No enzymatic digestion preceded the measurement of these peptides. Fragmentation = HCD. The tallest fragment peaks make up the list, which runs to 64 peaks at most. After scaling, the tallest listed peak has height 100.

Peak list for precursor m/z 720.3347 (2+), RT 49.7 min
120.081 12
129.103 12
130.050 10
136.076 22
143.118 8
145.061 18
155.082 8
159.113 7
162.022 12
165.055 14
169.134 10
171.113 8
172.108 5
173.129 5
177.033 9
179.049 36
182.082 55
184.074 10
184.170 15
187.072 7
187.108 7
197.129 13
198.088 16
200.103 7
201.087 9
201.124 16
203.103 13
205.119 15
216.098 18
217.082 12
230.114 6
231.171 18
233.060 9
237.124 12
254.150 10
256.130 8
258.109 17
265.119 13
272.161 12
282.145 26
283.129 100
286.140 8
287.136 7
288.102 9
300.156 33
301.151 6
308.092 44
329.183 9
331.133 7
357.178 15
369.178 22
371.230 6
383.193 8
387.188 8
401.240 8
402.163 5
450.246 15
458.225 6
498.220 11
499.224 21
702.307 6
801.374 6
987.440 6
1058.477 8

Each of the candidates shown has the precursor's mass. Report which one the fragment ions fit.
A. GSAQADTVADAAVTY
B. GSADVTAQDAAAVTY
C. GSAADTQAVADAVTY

GSAADTQAVADAVTY, option C. Matching the b and y ions to the spectrum gives 7 for A, 6 for B and 10 for C.

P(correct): 99%
Annotated peaks:
y2	283.129
y1	182.082
imm. Y	136.076
b3	216.098
b2	145.061
int(AAD)	258.109
b3-18	198.088
int(AVAD)	357.178
y2-18	265.119
int(AVT)	272.161
int(AVT-18)	254.150
int(VAD)	286.140
b12	1058.477
int(DAVT)	387.188
b4	287.136
b8	702.307
b11	987.440
int(TQA)	301.151
int(SAA)	230.114
b9	801.374
b5	402.163